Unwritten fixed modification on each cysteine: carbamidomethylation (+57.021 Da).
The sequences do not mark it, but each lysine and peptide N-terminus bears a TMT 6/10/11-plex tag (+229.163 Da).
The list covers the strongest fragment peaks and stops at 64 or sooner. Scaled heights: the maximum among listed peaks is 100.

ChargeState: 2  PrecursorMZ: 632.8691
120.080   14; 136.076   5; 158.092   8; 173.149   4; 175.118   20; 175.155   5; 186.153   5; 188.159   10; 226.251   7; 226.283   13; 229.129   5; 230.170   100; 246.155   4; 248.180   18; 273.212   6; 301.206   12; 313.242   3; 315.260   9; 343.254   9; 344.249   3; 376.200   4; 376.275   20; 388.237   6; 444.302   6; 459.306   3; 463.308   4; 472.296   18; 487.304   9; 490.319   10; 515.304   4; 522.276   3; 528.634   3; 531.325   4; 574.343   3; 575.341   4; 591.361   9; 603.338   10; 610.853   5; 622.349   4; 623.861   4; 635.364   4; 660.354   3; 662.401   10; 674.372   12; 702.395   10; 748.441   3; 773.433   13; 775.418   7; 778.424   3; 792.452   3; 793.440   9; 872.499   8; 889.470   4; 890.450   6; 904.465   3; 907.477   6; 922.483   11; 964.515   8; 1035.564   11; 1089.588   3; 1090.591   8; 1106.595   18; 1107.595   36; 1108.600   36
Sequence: LEMATNK [99%]
Modified residues: only the fixed ones; Formula: C49[13C]8H99N11[15N]2O16S; Backbone bonds with an ion: 6 of 6; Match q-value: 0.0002; From protein: Switch-associated protein 70 (SWAP70, Q9UH65); Location: 524-530; Taxon: Homo sapiens; Precursor neutral mass: 1263.724 Da; Order not shown by the fragments: none
Ions assigned:
- 376.275: y1
- 490.319: y2
- 591.361: y3
- 662.401: y4
- 793.440: y5
- 922.483: y6
- 343.254: b1
- 472.296: b2
- 603.338: b3
- 674.372: b4
- 775.418: b5
- 889.470: b6
- 574.343: y3-NH3
- 904.465: y6-H2O
- 315.260: a1
- 444.302: a2
- 575.341: a3
- 623.861: precursor-H2O²⁺
- 230.170: whole tag

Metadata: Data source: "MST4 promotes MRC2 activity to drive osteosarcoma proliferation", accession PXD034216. The sample is from Homo sapiens. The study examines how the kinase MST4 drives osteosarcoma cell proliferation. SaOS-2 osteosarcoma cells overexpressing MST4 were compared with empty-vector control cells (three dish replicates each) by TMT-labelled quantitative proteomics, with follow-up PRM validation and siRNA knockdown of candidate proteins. Recorded for this sample: strain: SaOS-2; material: osteosarcoma cells; tmt mix: MST4 overexpression and empty vector control, three replicates each. Digestion of the proteins employed trypsin. Spectra from Orbitrap Fusion, fragmentation method HCD.